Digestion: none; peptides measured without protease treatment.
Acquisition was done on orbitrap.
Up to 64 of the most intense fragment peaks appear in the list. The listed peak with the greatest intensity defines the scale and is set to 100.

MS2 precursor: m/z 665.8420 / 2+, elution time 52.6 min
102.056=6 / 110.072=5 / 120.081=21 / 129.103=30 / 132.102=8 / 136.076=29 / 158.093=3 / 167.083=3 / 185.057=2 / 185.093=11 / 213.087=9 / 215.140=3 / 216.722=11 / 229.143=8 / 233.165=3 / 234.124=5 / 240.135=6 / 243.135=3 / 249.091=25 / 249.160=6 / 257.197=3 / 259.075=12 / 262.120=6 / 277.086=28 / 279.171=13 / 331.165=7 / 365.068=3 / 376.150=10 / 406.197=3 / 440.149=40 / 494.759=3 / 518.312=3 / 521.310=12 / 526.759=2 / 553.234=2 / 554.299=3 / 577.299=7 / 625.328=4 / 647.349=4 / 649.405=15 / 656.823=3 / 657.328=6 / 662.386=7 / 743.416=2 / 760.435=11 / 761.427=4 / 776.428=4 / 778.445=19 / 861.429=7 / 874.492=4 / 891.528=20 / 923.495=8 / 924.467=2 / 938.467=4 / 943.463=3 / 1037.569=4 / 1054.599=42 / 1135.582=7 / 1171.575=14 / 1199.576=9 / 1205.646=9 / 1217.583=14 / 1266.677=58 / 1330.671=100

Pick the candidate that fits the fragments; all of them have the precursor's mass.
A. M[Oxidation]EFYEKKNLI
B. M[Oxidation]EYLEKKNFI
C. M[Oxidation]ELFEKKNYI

Which one? B, M[Oxidation]EYLEKKNFI. Number of matched b and y ions: 4 for A, 13 for B and 4 for C.

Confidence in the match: 0.99
Fragment assignments:
* 102.056 = imm E
* 120.081 = imm F
* 132.102 = y1
* 136.076 = imm Y
* 213.087 = b2-CH4SO
* 215.140 = internal-LE-CO
* 234.124 = internal-NF-CO
* 243.135 = internal-LE
* 249.091 = a2
* 257.197 = internal-KK
* 259.075 = b2-H2O
* 262.120 = internal-NF
* 277.086 = b2
* 279.171 = y2
* 376.150 = b3-CH4SO
* 406.197 = internal-EYL
* 440.149 = b3
* 518.312 = internal-KKNF
* 521.310 = y4
* 526.759 = b8 2+
* 553.234 = b4
* 649.405 = y5
* 657.328 = parent-NH3 2+
* 760.435 = y6-H2O
* 761.427 = y6-NH3
* 778.445 = y6
* 891.528 = y7
* 938.467 = b7
* 1037.569 = y8-NH3
* 1054.599 = y8
* 1135.582 = b9-CH4SO
* 1199.576 = b9
* 1330.671 = parent